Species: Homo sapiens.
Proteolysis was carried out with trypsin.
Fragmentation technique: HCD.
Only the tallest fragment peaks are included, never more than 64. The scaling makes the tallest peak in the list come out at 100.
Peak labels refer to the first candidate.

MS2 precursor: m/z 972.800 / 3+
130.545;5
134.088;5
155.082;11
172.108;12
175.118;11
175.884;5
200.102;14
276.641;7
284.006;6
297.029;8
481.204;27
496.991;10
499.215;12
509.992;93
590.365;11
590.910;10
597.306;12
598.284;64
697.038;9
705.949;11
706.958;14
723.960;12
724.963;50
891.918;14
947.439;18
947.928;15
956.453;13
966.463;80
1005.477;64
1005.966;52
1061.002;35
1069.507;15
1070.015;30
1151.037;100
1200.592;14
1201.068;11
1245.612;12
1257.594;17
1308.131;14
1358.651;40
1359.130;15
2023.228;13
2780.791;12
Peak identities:
y1 +R 175.118
y5 590.365
y11 1245.612
y16++ 891.918
y18++ +VQ 1005.477
y19++ +Q 1069.507
y20++ +Y 1151.037
y21++ +V 1200.592
y22++ +N 1257.594
y23++ +T 1308.131
y24++ +T 1358.651
b2 +QA 200.102
y17-NH3++ 947.439
y19-NH3++ 1061.002
b5-NH3 499.215
b6-H2O 597.306
b6-NH3 598.284
a2 172.108
p-H2O+++ 966.463
y19++ iso1 1070.015
Candidate peptides:
#1 QATTNVYQVQTGSEYTDTSNHSSLKR at M+1 (confidence 0.90)
Monoisotopic mass: 2914.3693 Da
Matched intensity: 59%
Bonds covered: 11 of 25
Source protein: ARF GTPase-activating protein GIT2 (GIT2, Q14161)
Protein positions: 478-503
Protein's organism: Homo sapiens
Residues the ladder does not order: Q1-A2, V9-Q10, T11-Y15, T16-H21, S22-K25